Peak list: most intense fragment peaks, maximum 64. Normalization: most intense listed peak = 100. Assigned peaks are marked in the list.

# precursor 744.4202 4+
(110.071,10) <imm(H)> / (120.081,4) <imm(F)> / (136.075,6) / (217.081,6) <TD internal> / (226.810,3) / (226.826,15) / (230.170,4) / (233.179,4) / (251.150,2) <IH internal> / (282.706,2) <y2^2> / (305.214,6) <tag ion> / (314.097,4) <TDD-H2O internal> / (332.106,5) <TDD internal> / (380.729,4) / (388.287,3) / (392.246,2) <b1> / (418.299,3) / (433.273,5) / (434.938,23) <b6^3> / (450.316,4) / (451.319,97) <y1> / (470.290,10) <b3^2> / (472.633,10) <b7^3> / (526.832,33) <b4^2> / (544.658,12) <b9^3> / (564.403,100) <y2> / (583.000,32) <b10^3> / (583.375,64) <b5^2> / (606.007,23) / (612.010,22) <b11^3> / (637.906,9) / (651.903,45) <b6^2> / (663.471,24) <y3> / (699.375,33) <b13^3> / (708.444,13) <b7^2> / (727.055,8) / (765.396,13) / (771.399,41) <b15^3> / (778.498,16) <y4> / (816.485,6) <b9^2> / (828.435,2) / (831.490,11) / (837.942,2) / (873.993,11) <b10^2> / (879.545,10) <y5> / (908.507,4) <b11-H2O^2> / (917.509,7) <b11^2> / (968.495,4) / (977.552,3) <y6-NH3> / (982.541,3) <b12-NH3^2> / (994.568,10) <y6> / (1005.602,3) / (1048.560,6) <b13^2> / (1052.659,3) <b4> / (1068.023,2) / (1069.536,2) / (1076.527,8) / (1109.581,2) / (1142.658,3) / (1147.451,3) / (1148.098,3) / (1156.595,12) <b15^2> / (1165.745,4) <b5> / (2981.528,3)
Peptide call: [+304.2071]-SDK[+304.2071]IIHLTDDSFDTDVLK[+304.2071] (very strong)
Mods: a TMTpro tag on the N-terminus, a TMTpro tag on K3 and a TMTpro tag on K18
Formula: C114[13C]21H219N25[15N]6O42
Share of listed intensity explained: 82%
Neutral mass: 2973.652 Da
Order taken from the database: D2-K3, T8-D9

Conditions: The enzyme used for digestion was trypsin. MS/MS acquired on Orbitrap Fusion Lumos.